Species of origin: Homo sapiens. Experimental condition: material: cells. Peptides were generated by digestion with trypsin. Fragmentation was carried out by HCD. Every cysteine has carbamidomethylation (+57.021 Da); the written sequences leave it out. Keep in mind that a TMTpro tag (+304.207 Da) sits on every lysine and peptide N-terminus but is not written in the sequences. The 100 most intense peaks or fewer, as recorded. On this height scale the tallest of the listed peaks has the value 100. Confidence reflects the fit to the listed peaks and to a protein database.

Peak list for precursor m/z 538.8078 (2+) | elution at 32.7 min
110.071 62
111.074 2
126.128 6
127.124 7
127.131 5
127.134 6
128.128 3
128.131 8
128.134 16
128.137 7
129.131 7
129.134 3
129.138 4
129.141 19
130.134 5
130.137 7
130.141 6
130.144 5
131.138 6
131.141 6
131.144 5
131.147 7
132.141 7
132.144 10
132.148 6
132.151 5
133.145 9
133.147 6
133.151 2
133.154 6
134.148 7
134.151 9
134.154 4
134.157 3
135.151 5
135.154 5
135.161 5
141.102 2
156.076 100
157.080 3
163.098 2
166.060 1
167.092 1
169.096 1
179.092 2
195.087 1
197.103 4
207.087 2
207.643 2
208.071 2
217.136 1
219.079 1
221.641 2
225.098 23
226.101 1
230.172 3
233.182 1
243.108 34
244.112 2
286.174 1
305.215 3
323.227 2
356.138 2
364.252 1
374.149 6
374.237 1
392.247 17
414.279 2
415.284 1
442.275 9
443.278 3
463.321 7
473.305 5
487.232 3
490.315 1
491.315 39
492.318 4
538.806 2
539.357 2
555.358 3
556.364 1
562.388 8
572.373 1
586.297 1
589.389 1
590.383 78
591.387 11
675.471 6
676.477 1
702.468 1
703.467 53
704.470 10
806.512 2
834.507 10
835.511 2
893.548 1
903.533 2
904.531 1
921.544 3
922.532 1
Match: SVVLMSH
Posterior probability: 99%
Molecular formula: C41[13C]7H82N10[15N]2O13S
Precursor error: -0.9 ppm
Share of listed intensity explained: 93%
Cleavages seen: 6 of 6
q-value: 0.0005
Protein: Phosphoglycerate kinase 1 (PGK1, P00558)
Location: 57-63
Protein's organism: Homo sapiens
Explained peaks: y1+ at 156.076, b3+ at 590.383, H immonium at 110.071, b4+ at 703.467, b2+ at 491.315, y2+ at 243.108, y2-H2O+ at 225.098, reporter at 129.141, b1+ at 392.247, reporter at 128.134, b3+ 13C at 591.387, reporter at 132.144, b4+ 13C at 704.470, b5+ at 834.507, reporter at 134.151, reporter at 133.145, reporter at 128.131, a3+ at 562.388, reporter at 127.124, a2+ at 463.321, reporter at 131.147, reporter at 132.141, reporter at 134.148, reporter at 129.131, reporter at 128.137, reporter at 130.137, reporter at 133.147, reporter at 132.148, reporter at 126.128, reporter at 127.134, reporter at 131.141, reporter at 133.154, a4+ at 675.471, reporter at 130.141, y3+ at 374.149, reporter at 131.138, reporter at 135.154, reporter at 135.151, reporter at 127.131, reporter at 132.151, reporter at 130.144, reporter at 130.134, reporter at 135.161, reporter at 131.144, b2-H2O+ at 473.305, reporter at 129.138, b2+ 13C at 492.318, reporter at 134.154, b6+ at 921.544, y4+ at 487.232, reporter at 129.134, reporter at 134.157, y1+ 13C at 157.080, whole tag at 305.215, reporter at 128.128, prec++ at 538.806, b6-H2O+ at 903.533, b5+ 13C at 835.511, reporter at 133.151, y2+ 13C at 244.112, y3-H2O+ at 356.138, a5+ at 806.512, H immonium 13C at 111.074, a1+ at 364.252, int MS at 219.079, a6+ at 893.548, y5+ at 586.297, y2-H2O+ 13C at 226.101, a4+ 13C at 676.477, b3-H2O+ at 572.373, b6-H2O+ 13C at 904.531